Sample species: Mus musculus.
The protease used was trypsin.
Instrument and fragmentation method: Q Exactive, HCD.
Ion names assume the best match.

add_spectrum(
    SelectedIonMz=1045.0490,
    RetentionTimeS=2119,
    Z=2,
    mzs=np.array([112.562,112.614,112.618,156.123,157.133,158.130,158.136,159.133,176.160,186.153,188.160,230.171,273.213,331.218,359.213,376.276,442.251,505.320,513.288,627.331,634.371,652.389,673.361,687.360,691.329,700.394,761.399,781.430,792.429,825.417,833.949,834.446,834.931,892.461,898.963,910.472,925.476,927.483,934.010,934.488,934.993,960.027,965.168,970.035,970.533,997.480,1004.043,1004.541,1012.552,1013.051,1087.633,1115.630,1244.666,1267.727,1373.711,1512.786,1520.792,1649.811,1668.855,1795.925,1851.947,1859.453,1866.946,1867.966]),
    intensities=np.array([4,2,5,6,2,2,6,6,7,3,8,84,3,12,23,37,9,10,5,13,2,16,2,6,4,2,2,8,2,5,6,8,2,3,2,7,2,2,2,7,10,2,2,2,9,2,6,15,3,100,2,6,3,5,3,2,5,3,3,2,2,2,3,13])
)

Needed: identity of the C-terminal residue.
Lysine, K.

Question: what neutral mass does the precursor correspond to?
Subtract 1.00728 from the m/z and multiply the result by 2: 2088.083 Da.

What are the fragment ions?
- y1 +K[TMT6plex], 376.276
- y2 +E, 505.320
- y3 +F, 652.389
- y4 +E, 781.430
- y5 +E, 910.472
- y6 +K[TMT6plex], 1267.727
- y6^2+, 634.371
- y9^2+ +ANM, 792.429
- b1 +[TMT6plex]-E, 359.213
- b4 +M[Oxidation]AN, 691.329
- y5-18, 892.461
- b2-64, 442.251
- b3-64, 513.288
- b4-64, 627.331
- b6-64, 1115.630
- b7-64, 1244.666
- b8-64, 1373.711
- b9-64, 1520.792
- a1, 331.218
- p-64^2+, 1013.051
- whole tag, 230.171

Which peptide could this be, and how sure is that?
[TMT6plex]-EM[Oxidation]ANMK[TMT6plex]EEFEK[TMT6plex]
Confidence: 99%

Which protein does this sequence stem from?
Myosin-1 (Myh1, Q5SX40), residues 855 to 865.

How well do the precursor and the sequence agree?
The calculated m/z equals 1045.0493; accordingly, the error equals -0.3 ppm.

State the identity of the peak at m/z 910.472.
The annotation at m/z 910.472 is y5, which stands for the last 5 residues (EEFEK), charge 1+.